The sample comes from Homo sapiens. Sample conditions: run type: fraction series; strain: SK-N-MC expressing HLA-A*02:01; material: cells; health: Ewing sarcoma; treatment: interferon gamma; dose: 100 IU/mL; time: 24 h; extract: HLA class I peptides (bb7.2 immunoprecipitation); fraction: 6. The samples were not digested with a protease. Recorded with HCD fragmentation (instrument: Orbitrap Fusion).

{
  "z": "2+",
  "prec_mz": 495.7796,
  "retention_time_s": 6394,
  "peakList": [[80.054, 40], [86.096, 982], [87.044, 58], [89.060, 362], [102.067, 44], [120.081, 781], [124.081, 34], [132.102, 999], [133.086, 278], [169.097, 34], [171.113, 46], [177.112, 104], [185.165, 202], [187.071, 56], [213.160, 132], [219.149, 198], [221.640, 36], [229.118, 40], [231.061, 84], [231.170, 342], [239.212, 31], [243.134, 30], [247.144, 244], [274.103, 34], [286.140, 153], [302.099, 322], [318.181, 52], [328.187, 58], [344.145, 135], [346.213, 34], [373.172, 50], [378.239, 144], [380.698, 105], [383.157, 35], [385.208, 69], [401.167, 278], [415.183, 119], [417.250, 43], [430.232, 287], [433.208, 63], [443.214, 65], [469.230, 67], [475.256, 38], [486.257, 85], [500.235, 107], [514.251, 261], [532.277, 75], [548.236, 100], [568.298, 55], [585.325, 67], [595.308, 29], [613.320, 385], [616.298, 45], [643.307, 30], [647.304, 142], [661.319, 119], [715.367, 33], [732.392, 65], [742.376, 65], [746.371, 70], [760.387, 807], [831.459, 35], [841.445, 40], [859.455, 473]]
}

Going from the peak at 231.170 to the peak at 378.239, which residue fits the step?
The distance between the peaks is 147.069, which fits the residue mass of phenylalanine (F), 147.068.

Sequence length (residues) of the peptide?
Length: 9 residues.

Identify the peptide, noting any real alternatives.
VLDDAVFVL [confident]

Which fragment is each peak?
86.096 = imm(L/I) | 120.081 = imm(F) | 132.102 = y1 | 171.113 = int. AV | 185.165 = a2 | 187.071 = int. DA | 213.160 = b2 | 219.149 = int. VF-CO | 229.118 = int. LD | 231.061 = int. DD | 231.170 = y2 | 247.144 = int. VF | 286.140 = int. DAV | 302.099 = int. DDA | 318.181 = int. AVF | 328.187 = b3 | 344.145 = int. LDD | 346.213 = int. VFV | 378.239 = y3 | 401.167 = int. DDAV | 415.183 = int. LDDA | 417.250 = int. AVFV | 433.208 = int. DAVF | 443.214 = b4 | 486.257 = a5 | 514.251 = b5 | 585.325 = a6 | 595.308 = b6-H2O | 613.320 = b6 | 732.392 = a7 | 742.376 = b7-H2O | 760.387 = b7 | 831.459 = a8 | 841.445 = b8-H2O | 859.455 = b8

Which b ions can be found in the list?
b2, b3, b4, b5, b6, b7 and b8.

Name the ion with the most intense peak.
Peak at m/z 132.102, assigned y1: the last residue (L), charge 1+.

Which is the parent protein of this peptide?
Protein-L-histidine N-pros-methyltransferase (METTL9, Q9H1A3), residues 307 to 315.

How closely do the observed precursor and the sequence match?
Referenced to the computed m/z of 495.7790, the error is +1.3 ppm.